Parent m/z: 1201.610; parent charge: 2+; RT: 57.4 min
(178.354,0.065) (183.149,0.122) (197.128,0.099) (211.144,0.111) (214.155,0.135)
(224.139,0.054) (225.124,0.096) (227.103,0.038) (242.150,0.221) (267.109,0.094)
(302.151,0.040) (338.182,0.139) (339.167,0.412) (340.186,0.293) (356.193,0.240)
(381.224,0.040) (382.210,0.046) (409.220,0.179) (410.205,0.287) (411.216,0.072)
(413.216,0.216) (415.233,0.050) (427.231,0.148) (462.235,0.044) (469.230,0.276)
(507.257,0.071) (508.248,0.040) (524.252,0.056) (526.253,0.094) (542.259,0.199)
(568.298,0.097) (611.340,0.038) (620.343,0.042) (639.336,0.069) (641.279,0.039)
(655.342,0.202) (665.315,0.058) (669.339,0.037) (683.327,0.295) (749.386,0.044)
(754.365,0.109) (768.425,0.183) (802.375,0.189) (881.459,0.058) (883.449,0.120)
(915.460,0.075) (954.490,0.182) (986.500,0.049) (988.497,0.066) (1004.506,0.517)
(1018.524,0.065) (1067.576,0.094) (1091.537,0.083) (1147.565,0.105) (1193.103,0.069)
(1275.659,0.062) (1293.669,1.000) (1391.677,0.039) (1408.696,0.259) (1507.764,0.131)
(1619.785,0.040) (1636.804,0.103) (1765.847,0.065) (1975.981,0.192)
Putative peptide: QLNAPLEEVDPEIADIIEHEK 99%
Modified residues: none
Chemical formula: C105H168N26O38
Matched intensity: 79%
Cleavages seen: 15 of 20
Neutral mass: 2401.205 Da
Order not fixed by the main ion series: Q1-L2, P5-L6, P11-E12, H19-K21
Peaks accounted for: int. PL-CO = 183.149 | int. PL = 211.144 | a2 = 214.155 | b2-H2O = 224.139 | b2-NH3 = 225.124 | int. PE = 227.103 | b2 = 242.150 | int. EH = 267.109 | b3-H2O = 338.182 | b3-NH3 = 339.167 | int. PLE = 340.186 | b3 = 356.193 | b4-H2O = 409.220 | b4-NH3 = 410.205 | y3 = 413.216 | b4 = 427.231 | int. PLEE = 469.230 | b5-NH3 = 507.257 | y4-H2O = 524.252 | int. PEIAD = 526.253 | y4 = 542.259 | int. PLEEV = 568.298 | b6-NH3 = 620.343 | int. PEIADI = 639.336 | y5 = 655.342 | int. PLEEVD = 683.327 | b7-NH3 = 749.386 | y6 = 768.425 | y7 = 883.449 | y8 = 954.490 | y17++ = 988.497 | y9 = 1067.576 | b10-H2O = 1091.537 | parent-NH3++ = 1193.103 | y11-H2O = 1275.659 | y11 = 1293.669 | y12-NH3 = 1391.677 | y12 = 1408.696 | y13 = 1507.764 | y14-NH3 = 1619.785 | y14 = 1636.804 | y15 = 1765.847 | y17 = 1975.981

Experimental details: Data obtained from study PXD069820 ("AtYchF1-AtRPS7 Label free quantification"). The sample was obtained from Arabidopsis thaliana. The sample: material: whole seedlings; time: 11 days old. Peptides were generated by digestion with trypsin. Spectra were recorded on Orbitrap Fusion Lumos using HCD fragmentation.